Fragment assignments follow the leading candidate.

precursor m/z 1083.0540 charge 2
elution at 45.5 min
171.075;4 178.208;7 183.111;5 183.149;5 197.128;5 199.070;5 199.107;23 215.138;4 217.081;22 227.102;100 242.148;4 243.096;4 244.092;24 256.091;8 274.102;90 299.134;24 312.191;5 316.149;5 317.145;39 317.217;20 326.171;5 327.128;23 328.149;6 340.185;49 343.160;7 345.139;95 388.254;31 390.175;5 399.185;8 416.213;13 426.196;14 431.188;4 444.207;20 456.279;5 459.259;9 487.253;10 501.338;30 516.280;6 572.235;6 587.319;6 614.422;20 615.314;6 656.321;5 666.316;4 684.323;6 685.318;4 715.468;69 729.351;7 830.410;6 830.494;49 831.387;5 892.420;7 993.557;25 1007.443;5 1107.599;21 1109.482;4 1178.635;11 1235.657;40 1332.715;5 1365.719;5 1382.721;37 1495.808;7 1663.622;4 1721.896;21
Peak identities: 317.217 (y3), 388.254 (y4), 501.338 (y5), 614.422 (y6), 715.468 (y7), 830.494 (y8), 993.557 (y9), 1107.599 (y10), 1178.635 (y11), 1235.657 (y12), 1382.721 (y13), 1495.808 (y14), 1721.896 (y16), 217.081 (b2), 274.102 (b3), 345.139 (b4), 444.207 (b5), 199.070 (b2-H2O), 256.091 (b3-H2O), 327.128 (b4-H2O), 426.196 (b5-H2O), 317.145 (a4), 416.213 (a5), 197.128 (internal-VP), 199.107 (internal-PE-CO), 215.138 (internal-TL), 227.102 (internal-PE), 242.148 (internal-LAG), 244.092 (internal-DGA), 326.171 (internal-VPE), 340.185 (internal-PEI), 343.160 (internal-DGAV), 390.175 (internal-FGAN), 487.253 (internal-PEIF), 615.314 (internal-PEIFGA)
Call: TDGAVPEIFGANYN[+0.9840]TLLAGIK [near certain]
Mods: deamidation on N14; Theoretical neutral mass: 2164.1052 Da; Precursor error: -5.4 ppm; Matched intensity: 84%; Source protein: SusC-like TonB-dependent receptor (Fjoh_4814, A5FAF5); Location: 270-290; Organism: Flavobacterium johnsoniae; Precursor neutral mass: 2164.093 Da; Residues the ladder does not order: T1-D2, P6-E7, G19-K21

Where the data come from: The sample derives from Flavobacterium johnsoniae UW101. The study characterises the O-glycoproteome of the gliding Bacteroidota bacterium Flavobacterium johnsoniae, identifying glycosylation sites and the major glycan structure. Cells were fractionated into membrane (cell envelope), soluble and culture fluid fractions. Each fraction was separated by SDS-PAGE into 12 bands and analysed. The sample: strain: UW101; material: soluble fraction; extract: SDS-PAGE gel bands, trypsin digest. Protease for the digest: trypsin. Data were collected on Orbitrap Fusion Lumos.